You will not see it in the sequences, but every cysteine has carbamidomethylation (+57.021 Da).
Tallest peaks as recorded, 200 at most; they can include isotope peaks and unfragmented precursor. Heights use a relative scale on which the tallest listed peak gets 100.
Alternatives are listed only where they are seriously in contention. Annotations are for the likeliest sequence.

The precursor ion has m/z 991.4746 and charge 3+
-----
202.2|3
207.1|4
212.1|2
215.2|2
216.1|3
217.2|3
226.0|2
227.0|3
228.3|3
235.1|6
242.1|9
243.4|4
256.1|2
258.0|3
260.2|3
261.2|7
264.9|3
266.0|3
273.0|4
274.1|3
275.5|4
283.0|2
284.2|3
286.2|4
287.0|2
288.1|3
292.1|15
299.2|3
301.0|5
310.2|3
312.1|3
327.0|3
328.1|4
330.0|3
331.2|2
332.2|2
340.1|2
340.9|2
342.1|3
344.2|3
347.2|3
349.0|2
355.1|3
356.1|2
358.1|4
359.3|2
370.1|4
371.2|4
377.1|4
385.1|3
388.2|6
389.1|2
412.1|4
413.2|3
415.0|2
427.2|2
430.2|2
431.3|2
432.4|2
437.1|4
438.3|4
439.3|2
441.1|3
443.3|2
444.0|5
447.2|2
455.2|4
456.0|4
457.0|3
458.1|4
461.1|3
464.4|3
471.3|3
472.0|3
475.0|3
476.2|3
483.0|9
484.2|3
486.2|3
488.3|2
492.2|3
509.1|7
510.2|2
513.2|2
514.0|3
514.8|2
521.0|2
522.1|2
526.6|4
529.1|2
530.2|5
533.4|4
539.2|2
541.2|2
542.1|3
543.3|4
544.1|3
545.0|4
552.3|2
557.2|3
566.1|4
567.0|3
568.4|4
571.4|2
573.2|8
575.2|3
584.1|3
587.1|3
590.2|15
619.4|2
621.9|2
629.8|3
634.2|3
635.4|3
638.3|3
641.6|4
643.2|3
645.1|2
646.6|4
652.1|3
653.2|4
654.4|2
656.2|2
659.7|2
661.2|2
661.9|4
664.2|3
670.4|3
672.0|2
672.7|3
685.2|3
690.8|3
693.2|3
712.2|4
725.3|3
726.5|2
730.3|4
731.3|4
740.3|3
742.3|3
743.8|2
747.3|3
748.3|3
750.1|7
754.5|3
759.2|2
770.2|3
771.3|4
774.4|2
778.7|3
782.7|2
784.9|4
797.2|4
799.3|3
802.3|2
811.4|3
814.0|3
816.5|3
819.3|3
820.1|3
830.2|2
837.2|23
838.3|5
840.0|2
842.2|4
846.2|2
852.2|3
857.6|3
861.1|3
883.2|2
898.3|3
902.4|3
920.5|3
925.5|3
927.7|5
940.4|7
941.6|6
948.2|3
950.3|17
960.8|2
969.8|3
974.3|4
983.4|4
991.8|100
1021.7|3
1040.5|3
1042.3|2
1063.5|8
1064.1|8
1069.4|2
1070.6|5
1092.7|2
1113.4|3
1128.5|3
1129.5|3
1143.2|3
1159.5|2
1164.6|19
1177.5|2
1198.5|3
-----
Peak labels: none made
Plausible peptides: no peptide assigned

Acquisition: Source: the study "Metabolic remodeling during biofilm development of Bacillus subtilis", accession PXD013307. Sample source (organism): Bacillus subtilis subsp. subtilis NCIB 3610 = ATCC 6051 = DSM 10. Sample details: strain: NCIB 3610; material: pellicle biofilm cells; time: 32 h. Digestion enzyme: trypsin. The data were collected using HCD fragmentation. Fragments were measured at unit resolution, so match them within 0.5 m/z.